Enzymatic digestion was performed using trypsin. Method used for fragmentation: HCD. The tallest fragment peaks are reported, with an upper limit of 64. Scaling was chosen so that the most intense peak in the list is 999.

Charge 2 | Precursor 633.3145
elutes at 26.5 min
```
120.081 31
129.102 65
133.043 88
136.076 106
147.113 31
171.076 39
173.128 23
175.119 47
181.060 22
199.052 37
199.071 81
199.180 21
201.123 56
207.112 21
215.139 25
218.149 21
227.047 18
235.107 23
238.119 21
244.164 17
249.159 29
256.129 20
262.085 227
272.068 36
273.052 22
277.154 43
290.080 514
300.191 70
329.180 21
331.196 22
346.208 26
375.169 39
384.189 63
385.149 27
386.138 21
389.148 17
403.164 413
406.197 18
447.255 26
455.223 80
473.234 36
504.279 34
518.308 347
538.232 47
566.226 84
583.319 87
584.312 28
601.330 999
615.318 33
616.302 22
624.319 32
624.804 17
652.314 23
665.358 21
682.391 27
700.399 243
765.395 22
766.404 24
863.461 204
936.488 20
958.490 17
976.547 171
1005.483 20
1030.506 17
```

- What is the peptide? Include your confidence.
  1. C[+57.0215]ELYVPGTQAK	0.99

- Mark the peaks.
  601.330 is y6 | 290.080 is b2 | 403.164 is b3 | 700.399 is y7 | 262.085 is a2 | 863.461 is y8 | 976.547 is y9 | 136.076 is immonium Y | 133.043 is a1 | 583.319 is y6-18 | 566.226 is b4 | 455.223 is internal PGTQA | 129.102 is y1-18 | 384.189 is internal PGTQ | 201.123 is y2-17 | 538.232 is a4 | 277.154 is internal LY | 375.169 is a3 | 272.068 is b2-18 | 504.279 is y5 | 147.113 is y1 | 249.159 is internal LY-28 | 682.391 is y7-18 | 385.149 is b3-18 | 346.208 is y3 | 447.255 is y4 | 329.180 is y3-17 | 238.119 is internal PGT-18 | 218.149 is y2 | 256.129 is internal PGT | 406.197 is internal ELY | 624.804 is precursor-17^2